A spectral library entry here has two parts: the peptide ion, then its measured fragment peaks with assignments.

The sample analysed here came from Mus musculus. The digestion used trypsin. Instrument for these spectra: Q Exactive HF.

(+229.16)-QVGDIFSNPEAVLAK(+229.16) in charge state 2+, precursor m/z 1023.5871
101.071 <6> "imm. Q",
110.072 <28>,
120.081 <29> "imm. F",
136.076 <11>,
138.055 <6>,
169.097 <4>,
173.150 <6>,
175.119 <9>,
175.156 <5>,
176.159 <7>,
183.150 <5>,
185.092 <5>,
188.160 <9>,
227.103 <10> "internal PE",
230.170 <100> "intact tag",
284.124 <4>,
298.140 <9> "internal PEA",
315.260 <4>,
330.234 <12> "a1",
343.254 <7>,
358.229 <36> "b1",
376.276 <45> "y1",
429.302 <8> "a2",
447.313 <23> "y2",
457.298 <12> "b2",
472.297 <7>,
490.320 <5>,
514.320 <5> "b3",
560.398 <16> "y3",
629.347 <54> "b4",
659.466 <5> "y4",
730.504 <6> "y5",
741.434 <5>,
742.431 <17> "b5",
748.409 <9>,
765.430 <5>,
876.466 <5>,
889.500 <11> "b6",
956.600 <14> "y7",
1090.573 <13> "b8"
P(correct): 0.99